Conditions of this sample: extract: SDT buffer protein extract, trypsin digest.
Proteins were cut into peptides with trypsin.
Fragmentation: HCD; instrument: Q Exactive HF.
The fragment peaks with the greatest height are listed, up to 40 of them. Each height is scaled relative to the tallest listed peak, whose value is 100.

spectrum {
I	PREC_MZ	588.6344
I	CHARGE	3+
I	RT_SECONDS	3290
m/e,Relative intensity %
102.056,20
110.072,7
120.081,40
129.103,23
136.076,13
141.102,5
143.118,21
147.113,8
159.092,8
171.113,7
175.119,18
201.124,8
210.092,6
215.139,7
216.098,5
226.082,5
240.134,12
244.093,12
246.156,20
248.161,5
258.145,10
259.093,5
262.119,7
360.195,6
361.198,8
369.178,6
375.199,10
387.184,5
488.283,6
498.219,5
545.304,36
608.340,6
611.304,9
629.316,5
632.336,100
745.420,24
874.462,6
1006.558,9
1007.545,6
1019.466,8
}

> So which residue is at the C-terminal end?
R, arginine.

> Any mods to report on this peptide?
No, nothing to report.

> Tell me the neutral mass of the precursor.
Computed: 1762.881 Da. Method: (m/z − 1.00728) × 3.

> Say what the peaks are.
102.056 (a1), 120.081 (immonium F), 143.118 (int(GL-28)), 171.113 (int(GL)), 175.119 (y1), 201.124 (int(LS)), 216.098 (int(NE-28)), 226.082 (int(NE-18)), 240.134 (b2-18), 244.093 (int(NE)), 246.156 (y2), 258.145 (b2), 259.093 (int(EE)), 262.119 (int(FN)), 369.178 (b3-18), 375.199 (y3), 387.184 (b3), 488.283 (y4), 498.219 (b4-18), 545.304 (y5), 611.304 (b5-18), 629.316 (b5), 632.336 (y6), 745.420 (y7), 874.462 (y8), 1019.466 (b8)

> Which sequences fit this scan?
EKEEIFNELSGLEAR 99%

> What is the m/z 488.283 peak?
Peak at m/z 488.283, assigned y4: the last 4 residues (LEAR), charge 1+.

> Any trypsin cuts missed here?
1, located after K2.

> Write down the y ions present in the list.
y1, y2, y3, y4, y5, y6, y7 and y8.